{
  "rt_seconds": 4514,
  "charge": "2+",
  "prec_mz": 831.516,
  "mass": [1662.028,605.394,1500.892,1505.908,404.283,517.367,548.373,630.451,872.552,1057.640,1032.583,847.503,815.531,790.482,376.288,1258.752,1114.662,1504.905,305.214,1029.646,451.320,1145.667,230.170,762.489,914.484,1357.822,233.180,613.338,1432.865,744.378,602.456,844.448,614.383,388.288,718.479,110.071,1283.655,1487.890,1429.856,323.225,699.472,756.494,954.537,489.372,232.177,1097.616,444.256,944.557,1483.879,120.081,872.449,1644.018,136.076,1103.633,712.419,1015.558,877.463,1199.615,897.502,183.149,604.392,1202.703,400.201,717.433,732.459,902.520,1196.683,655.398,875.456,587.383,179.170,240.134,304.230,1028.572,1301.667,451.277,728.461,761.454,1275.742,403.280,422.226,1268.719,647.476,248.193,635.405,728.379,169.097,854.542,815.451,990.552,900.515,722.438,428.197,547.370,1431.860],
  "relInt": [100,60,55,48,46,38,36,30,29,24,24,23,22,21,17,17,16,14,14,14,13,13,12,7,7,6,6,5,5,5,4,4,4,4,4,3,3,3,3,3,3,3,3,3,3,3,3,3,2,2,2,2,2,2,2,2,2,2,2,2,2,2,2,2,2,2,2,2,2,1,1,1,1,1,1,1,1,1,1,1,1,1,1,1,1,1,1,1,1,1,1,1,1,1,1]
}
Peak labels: 1662.028 -> prec+; 605.394 -> y3+; 404.283 -> b1+; 517.367 -> b2+; 548.373 -> y2+; 630.451 -> b3+; 872.552 -> y6+; 1057.640 -> b7+; 1032.583 -> y7+; 847.503 -> b5+; 815.531 -> y5+; 790.482 -> b4+; 376.288 -> a1+; 1258.752 -> y9+; 1114.662 -> b8+; 305.214 -> whole tag; 1029.646 -> a7+; 451.320 -> y1+; 1145.667 -> y8+; 762.489 -> a4+; 602.456 -> a3+; 718.479 -> y4+; 489.372 -> a2+; 944.557 -> b6+; 1015.558 -> y7-NH3+; 587.383 -> y3-H2O+; 428.197 -> internal LC[+57.0215]GP
Assignment: [+304.2071]-VLLC[+57.0215]GPIGPK[+304.2071] (0.99)
PTMs: a TMTpro tag on the N-terminus, carbamidomethylation on C4 and a TMTpro tag on K10
Calculated mass: 1661.0195 Da
Bond coverage: 9 of 9
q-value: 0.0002
Measured neutral mass: 1661.017 Da
Order not fixed by the main ion series: none
Apparently also in the isolation window: [+304.2071]-NHGMVALGDTVEEAFYK[+304.2071], 3+, precursor 830.44. Ions: 613.338 -> b3+; 614.383 -> y2+; 744.378 -> b4+; 761.454 -> y3+; 914.484 -> b6+; 1199.615 -> b9+

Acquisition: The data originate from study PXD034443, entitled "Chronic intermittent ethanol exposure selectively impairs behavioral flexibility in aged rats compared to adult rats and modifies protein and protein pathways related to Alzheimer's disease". Taxon: Rattus norvegicus. The sample: material: hippocampus; time: young adult (8 weeks old at start); tmt mix: ethanol gavage and water gavage rats; fraction: 23. Protein digestion was performed with trypsin. What were the spectra measured on? Q Exactive HF.